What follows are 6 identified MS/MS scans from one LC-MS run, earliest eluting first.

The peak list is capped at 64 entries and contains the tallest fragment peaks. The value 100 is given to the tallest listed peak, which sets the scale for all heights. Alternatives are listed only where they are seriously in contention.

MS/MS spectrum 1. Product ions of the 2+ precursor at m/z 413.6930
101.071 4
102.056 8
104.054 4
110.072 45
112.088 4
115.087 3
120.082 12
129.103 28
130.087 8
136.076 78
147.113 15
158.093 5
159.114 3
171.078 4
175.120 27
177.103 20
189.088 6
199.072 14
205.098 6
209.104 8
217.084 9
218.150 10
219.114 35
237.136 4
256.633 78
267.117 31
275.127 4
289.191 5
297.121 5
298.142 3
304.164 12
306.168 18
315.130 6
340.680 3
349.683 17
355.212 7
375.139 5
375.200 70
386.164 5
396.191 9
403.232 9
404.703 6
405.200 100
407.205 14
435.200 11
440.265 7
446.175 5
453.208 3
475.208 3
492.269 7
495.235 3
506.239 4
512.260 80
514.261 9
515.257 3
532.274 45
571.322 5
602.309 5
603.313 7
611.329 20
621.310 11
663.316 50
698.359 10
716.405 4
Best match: YMENAAK
Chance of being right: 99%
Fragment assignments:
  147.113 y1 +K
  218.150 y2 +A
  289.191 y3 +A
  403.232 y4 +N
  532.274 y5 +E
  663.316 y6 +M
  129.103 y1-H2O
  130.087 y1-NH3
  514.261 y5-H2O
  267.117 a2
  297.121 internal ENA-H2O
  315.130 internal ENA
  446.175 internal MENA
  102.056 immonium E
  104.054 immonium M
  136.076 immonium Y

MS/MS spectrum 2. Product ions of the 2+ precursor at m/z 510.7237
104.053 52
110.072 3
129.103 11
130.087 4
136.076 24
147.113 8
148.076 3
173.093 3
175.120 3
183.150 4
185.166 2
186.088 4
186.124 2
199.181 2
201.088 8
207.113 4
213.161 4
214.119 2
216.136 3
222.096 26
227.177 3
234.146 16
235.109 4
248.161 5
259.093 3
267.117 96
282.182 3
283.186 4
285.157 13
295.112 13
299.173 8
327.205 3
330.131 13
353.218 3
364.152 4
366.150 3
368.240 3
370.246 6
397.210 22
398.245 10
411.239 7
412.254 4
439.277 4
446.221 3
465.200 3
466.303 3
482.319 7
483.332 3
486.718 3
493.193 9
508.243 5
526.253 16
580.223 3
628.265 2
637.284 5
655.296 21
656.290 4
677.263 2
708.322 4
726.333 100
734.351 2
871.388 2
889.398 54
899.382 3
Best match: MYAEEYSK
Chance of being right: 99%
Fragment assignments:
  147.113 y1 +K
  234.146 y2 +S
  397.210 y3 +Y
  526.253 y4 +E
  655.296 y5 +E
  726.333 y6 +A
  889.398 y7 +Y
  295.112 b2 +MY
  366.150 b3 +A
  129.103 y1-H2O
  130.087 y1-NH3
  216.136 y2-H2O
  508.243 y4-H2O
  637.284 y5-H2O
  708.322 y6-H2O
  871.388 y7-H2O
  267.117 a2
  173.093 internal AE-CO
  201.088 internal AE
  207.113 internal YA-CO
  235.109 internal YA
  259.093 internal EE
  330.131 internal AEE
  364.152 internal YAE
  493.193 internal YAEE
  104.053 immonium M
  136.076 immonium Y

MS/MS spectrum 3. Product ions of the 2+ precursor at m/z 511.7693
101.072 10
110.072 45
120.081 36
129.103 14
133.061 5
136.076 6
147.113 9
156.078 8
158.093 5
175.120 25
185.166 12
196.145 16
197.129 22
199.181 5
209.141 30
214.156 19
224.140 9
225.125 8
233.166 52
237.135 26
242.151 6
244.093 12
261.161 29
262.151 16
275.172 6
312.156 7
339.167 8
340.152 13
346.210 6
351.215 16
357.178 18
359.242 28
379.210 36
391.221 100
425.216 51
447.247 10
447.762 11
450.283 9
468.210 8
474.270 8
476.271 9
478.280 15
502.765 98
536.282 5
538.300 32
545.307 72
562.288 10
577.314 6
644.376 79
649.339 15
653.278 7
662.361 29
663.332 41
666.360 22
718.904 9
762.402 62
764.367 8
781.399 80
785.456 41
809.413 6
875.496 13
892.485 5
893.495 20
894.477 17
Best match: QLDQIYSR
Chance of being right: 99%
Fragment assignments:
  175.120 y1 +R
  262.151 y2 +S
  425.216 y3 +Y
  538.300 y4 +I
  666.360 y5 +Q
  894.477 y7 +LD
  242.151 b2 +QL
  357.178 b3 +D
  158.093 y1-NH3
  649.339 y5-NH3
  764.367 y6-NH3
  224.140 b2-H2O
  225.125 b2-NH3
  339.167 b3-H2O
  340.152 b3-NH3
  468.210 b4-NH3
  101.072 a1
  214.156 a2
  502.765 parent-H2O 2+
  136.076 immonium Y
Likely interfering peptide: FLVTTDAQK (2+), giving y1 147.113, b2 261.161, y2 275.172, y3 346.210, y5 562.288, y6 663.332, y7 762.402

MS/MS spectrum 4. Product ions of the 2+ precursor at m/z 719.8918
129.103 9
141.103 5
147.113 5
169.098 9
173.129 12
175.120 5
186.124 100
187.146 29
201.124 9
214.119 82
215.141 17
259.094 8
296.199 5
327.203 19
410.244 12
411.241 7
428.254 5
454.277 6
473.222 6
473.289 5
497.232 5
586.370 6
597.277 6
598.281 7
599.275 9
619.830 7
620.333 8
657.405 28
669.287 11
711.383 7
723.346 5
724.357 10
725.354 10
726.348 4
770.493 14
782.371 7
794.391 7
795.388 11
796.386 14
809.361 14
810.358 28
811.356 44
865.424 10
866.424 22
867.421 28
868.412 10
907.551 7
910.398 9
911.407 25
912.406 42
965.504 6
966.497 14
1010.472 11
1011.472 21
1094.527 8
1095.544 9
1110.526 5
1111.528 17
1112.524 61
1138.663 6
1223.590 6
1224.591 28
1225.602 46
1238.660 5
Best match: SLDTDHIAILQGR
Chance of being right: 90%
Fragment assignments:
  175.120 y1 +R
  473.289 y4 +LQG
  586.370 y5 +I
  657.405 y6 +A
  770.493 y7 +I
  907.551 y8 +H
  454.277 y8 2+
  1238.660 y11 +DTD
  619.830 y11 2+
  201.124 b2 +SL
  669.287 b6
  782.371 b7 +I
  966.497 b9 +AI
  173.129 a2
  711.383 parent-NH3 2+
  620.333 y11 2+ isotope
Likely interfering peptide: NVITVTPDTSMMK (2+), giving y1 147.113, b2 214.119, b3 327.203, b4 428.254, y5 597.277, y7 809.361, y10 1110.526

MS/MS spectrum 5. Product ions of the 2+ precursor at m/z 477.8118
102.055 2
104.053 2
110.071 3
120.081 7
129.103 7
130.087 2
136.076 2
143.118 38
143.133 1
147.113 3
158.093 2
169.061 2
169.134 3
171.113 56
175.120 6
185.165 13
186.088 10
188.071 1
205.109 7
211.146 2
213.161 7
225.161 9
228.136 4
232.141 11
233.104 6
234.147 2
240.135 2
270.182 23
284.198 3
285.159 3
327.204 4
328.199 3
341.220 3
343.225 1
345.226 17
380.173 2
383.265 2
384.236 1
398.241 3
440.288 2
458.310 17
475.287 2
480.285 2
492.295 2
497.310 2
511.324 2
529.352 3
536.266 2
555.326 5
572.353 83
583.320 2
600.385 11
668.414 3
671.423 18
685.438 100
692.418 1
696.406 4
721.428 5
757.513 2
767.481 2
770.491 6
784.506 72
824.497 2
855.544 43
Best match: VAVLNLLGR
Chance of being right: 99%
Fragment assignments:
  175.120 y1 +R
  232.141 y2 +G
  345.226 y3 +L
  458.310 y4 +L
  572.353 y5 +N
  685.438 y6 +L
  343.225 y6 2+
  784.506 y7 +V
  855.544 y8 +A
  171.113 b2 +VA
  270.182 b3 +V
  383.265 b4 +L
  497.310 b5 +N
  158.093 y1-NH3
  328.199 y3-NH3
  555.326 y5-NH3
  668.414 y6-NH3
  767.481 y7-NH3
  480.285 b5-NH3
  143.118 a2
  185.165 internal VL-CO
  213.161 internal VL
  228.136 internal LN
  284.198 internal AVL
  327.204 internal VLN
  341.220 internal LNL
  398.241 internal AVLN
  440.288 internal VLNL

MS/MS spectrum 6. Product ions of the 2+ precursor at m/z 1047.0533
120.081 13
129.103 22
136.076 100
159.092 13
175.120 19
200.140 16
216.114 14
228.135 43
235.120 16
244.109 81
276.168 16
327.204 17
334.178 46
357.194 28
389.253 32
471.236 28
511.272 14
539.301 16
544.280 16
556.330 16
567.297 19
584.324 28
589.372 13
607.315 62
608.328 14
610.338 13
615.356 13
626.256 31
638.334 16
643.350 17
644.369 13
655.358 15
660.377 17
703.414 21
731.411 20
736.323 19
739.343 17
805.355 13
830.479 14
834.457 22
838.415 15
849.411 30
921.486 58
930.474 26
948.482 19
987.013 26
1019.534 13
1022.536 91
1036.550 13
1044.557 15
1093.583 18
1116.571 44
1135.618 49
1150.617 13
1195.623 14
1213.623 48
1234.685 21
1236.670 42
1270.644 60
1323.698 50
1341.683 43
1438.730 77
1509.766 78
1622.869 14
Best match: GWLNLADSTLTSMNTVLTR
Chance of being right: 90%
Fragment assignments:
  175.120 y1 +R
  276.168 y2 +T
  389.253 y3 +L
  589.372 y5 +TV
  703.414 y6 +N
  834.457 y7 +M
  921.486 y8 +S
  1022.536 y9 +T
  1135.618 y10 +L
  1236.670 y11 +T
  1323.698 y12 +S
  1438.730 y13 +D
  1509.766 y14 +A
  244.109 b2 +GW
  357.194 b3 +L
  471.236 b4 +N
  584.324 b5 +L
  655.358 b6 +A
  567.297 b5-NH3
  638.334 b6-NH3
  216.114 a2
  556.330 a5
  200.140 internal LN-CO
  228.135 internal LN
  159.092 immonium W
Likely interfering peptide: IGYLNVLPIYHPLETGIIPHEFDIVAGPPAVLNNMMAR (4+), giving b3 334.178, b6 660.377, y6 736.323, y7 849.411, y8 948.482, y10 1116.571, y11 1213.623, y12 1270.644, y13 1341.683

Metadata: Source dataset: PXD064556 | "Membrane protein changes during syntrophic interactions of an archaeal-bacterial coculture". The study's record names Nitratidesulfovibrio vulgaris str. Hildenborough and Methanococcus maripaludis S2. Experimental condition: material: whole cells; medium: CCMA medium, anaerobic, 37 °C; time: stationary phase. Proteins were digested with trypsin. Instrument used: Orbitrap Exploris 480. Fragmentation used: HCD.